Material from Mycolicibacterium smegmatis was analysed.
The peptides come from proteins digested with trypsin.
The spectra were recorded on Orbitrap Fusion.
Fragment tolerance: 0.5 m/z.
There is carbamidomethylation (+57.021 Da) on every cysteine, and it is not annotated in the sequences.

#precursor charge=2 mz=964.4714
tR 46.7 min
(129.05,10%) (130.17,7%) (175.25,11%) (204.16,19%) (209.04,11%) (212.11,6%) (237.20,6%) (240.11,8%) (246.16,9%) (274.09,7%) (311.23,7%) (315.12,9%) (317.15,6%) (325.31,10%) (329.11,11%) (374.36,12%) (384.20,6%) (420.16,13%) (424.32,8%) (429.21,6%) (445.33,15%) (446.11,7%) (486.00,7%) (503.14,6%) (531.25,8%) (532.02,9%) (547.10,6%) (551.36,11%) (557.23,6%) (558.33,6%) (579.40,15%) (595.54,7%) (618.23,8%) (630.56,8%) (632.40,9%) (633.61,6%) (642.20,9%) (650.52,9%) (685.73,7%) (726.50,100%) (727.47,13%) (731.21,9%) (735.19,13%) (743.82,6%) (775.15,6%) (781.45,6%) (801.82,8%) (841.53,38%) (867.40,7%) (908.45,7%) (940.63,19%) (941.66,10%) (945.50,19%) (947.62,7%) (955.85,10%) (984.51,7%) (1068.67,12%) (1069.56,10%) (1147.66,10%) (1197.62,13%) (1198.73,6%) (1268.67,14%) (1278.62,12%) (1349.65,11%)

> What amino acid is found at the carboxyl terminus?
The residue is arginine (R).

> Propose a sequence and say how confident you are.
LSGSGEEAEQVDPALAQAR
ID confidence: 99%

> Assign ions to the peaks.
175.25	y1
240.11	b3-H2O
246.16	y2
317.15	a4
374.36	y3
384.20	b5-H2O
445.33	y4
531.25	b6
558.33	y5
632.40	a7
642.20	b7-H2O
726.50	y7
727.47	y7 13C
841.53	y8
940.63	y9
941.66	y9 13C
955.85	precursor-H2O^2+
1068.67	y10
1197.62	y11
1198.73	y11 13C
1268.67	y12

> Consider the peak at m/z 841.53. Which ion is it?
m/z 841.53 = y8; the last 8 residues (DPALAQAR), charge 1+.

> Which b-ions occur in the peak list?
b6.

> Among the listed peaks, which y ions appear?
y1, y2, y3, y4, y5, y7, y8, y9, y10, y11 and y12.